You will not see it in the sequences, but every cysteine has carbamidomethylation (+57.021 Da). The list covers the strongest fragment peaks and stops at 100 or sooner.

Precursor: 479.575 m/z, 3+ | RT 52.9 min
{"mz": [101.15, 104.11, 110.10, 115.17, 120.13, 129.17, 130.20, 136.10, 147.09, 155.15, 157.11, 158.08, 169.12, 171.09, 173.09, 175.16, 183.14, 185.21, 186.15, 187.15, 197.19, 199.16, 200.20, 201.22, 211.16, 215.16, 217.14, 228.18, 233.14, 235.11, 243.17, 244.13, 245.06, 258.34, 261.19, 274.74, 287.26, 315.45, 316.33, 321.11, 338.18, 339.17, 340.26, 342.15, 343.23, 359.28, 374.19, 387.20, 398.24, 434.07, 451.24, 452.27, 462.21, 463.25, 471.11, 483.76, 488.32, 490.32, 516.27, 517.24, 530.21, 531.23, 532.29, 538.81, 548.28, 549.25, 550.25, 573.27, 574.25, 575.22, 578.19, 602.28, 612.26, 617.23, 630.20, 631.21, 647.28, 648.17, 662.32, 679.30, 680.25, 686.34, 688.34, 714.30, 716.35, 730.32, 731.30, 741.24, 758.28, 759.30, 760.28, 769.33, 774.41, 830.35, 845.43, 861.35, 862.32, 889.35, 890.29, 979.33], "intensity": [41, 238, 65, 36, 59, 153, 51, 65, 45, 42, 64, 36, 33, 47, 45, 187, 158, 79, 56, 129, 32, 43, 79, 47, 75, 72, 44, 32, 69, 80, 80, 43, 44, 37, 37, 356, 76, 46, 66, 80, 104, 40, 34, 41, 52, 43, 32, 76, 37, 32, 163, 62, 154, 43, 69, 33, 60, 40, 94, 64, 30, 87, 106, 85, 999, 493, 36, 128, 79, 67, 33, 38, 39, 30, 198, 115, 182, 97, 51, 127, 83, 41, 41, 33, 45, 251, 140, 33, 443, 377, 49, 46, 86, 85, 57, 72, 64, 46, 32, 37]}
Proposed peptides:
* [Delta:H(2)C(2)]-RGFEGGQMPLYR: 70%
* other: 30%
Observed mass: 1435.703 Da
Ions assigned: 548.28 [y4], 758.28 [b7], 274.74 [y4²⁺], 104.11 [M immonium], 630.20 [b6], 175.16 [y1], 451.24 [y3], 183.14 [b1], 573.27 [b5], 679.30 [y5], 338.18 [y2], 516.27 [b4], 531.23 [y4-NH3], 321.11 [y2-NH3], 387.20 [b3], 136.10 [Y immonium], 157.11 [y1-H2O], 452.27 [y3 iso1], 120.13 [F immonium], 889.35 [b8], 155.15 [a1], 890.29 [b8 iso1]

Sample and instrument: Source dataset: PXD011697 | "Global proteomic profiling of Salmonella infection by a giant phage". Material from Salmonella phage SPN3US was analysed. Recorded for this sample: material: cells; medium: M9CA medium with glucose. Cleavage enzyme: trypsin. For these measurements the instrument was Orbitrap Fusion Lumos. The fragment scans are low resolution (about ±0.5 m/z).